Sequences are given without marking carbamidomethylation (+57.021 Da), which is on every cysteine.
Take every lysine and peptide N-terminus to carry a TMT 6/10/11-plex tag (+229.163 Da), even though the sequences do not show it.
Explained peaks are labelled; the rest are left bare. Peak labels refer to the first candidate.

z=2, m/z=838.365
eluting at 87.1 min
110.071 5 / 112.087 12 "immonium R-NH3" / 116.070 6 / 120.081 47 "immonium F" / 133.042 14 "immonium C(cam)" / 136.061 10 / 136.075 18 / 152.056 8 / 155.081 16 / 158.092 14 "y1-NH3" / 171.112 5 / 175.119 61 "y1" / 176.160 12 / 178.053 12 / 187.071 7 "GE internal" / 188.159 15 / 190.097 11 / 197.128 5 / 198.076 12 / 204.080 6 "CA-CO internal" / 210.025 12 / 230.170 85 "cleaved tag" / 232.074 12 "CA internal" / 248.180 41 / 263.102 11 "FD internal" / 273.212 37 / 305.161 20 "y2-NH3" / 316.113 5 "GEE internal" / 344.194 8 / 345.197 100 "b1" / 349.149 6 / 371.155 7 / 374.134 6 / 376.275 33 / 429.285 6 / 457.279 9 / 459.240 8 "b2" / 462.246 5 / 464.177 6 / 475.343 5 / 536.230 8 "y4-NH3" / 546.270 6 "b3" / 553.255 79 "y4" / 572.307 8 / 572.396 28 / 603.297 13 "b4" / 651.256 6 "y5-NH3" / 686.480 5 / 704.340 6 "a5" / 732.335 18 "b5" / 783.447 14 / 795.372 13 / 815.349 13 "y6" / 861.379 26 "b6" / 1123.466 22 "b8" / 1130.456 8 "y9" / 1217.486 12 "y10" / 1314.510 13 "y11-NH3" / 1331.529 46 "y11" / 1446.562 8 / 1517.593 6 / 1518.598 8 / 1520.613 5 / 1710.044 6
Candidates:
#1 N[Deamidated]NSGEEFDCAFR	0.99
Modifications: deamidation on N1
Bonds covered: 8 of 11
From protein: RNA cytosine C(5)-methyltransferase NSUN2 (NSUN2, Q08J23)
Location: 591-602
Protein's organism: Homo sapiens
Precursor neutral mass: 1674.715 Da

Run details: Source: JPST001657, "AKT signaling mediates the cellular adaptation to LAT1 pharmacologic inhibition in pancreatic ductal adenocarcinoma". The sample was obtained from Homo sapiens. Experimental condition: strain: MIA PaCa-2; material: cells. Cleaved with trypsin. Spectrometer: Q Exactive.